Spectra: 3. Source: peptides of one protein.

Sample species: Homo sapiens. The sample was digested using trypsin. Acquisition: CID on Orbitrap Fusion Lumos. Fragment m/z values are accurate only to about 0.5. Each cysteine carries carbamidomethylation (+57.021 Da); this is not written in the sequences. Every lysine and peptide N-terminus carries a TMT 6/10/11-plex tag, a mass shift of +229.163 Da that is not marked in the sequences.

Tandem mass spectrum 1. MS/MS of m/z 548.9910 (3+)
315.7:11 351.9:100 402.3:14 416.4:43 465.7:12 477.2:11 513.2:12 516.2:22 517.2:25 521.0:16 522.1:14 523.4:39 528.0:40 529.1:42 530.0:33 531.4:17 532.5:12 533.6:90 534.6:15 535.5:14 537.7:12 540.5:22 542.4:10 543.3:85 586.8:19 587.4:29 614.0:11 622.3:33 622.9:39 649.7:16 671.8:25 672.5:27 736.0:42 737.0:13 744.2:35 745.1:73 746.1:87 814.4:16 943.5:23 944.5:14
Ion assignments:
402.3 → y3 +VQR
814.4 → y7
943.5 → y8 +E
351.9 → b2++ +KD
416.4 → b3++ +E
586.8 → b6++ +VQN
622.3 → b7++ +A
671.8 → b8++ +V
736.0 → b9++ +Q
521.0 → b5-H2O++ or y9-H2O++
587.4 → b1 or y5
543.3 → precursor-H2O+++
944.5 → y8 M+1
Rank 1: KDEVQNAVQR, probability 99%

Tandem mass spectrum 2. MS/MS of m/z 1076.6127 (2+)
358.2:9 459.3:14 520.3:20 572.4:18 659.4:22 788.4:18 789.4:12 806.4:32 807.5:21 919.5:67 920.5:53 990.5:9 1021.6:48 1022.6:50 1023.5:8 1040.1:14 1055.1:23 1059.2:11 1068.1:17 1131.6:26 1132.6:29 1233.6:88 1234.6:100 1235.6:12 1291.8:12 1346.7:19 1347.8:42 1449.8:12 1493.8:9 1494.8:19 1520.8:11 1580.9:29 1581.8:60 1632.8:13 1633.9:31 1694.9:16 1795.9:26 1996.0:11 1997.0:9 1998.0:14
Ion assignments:
520.3 → y4
1021.6 → y9
1233.6 → y11 +PD
1346.7 → y12 +I
1493.8 → y13 +F
1580.9 → y14 +S
358.2 → b1 +Q
459.3 → b2 +T
572.4 → b3 +I
659.4 → b4 +S
806.4 → b5 +F
919.5 → b6 +I
1131.6 → b8 +PD
1632.8 → b13
788.4 → b5-H2O
807.5 → b5 M+1
Rank 1: QTISFIPDFAVAIPTFR, probability 99%

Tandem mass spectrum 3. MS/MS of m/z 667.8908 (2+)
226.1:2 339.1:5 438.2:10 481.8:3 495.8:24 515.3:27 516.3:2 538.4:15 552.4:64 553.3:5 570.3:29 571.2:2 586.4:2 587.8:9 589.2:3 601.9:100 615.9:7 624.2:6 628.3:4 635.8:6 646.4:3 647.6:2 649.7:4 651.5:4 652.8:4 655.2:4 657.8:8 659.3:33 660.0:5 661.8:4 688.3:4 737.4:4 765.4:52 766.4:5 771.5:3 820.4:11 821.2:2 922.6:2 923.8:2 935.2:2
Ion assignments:
570.3 → y5
820.4 → y7 +LH
515.3 → b3 +IGD
628.3 → b4 +L
765.4 → b5 +H
495.8 → b7++ +PQ
552.4 → b8++ +I
601.9 → b9++ +V
737.4 → a5
659.3 → precursor-H2O++
516.3 → b3 M+1
571.2 → y5 M+1
766.4 → b5 M+1
821.2 → y7 M+1
Rank 1: IGDLHPQIVN, probability 99%

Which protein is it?
Collagen alpha-3(VI) chain (COL6A3, P12111).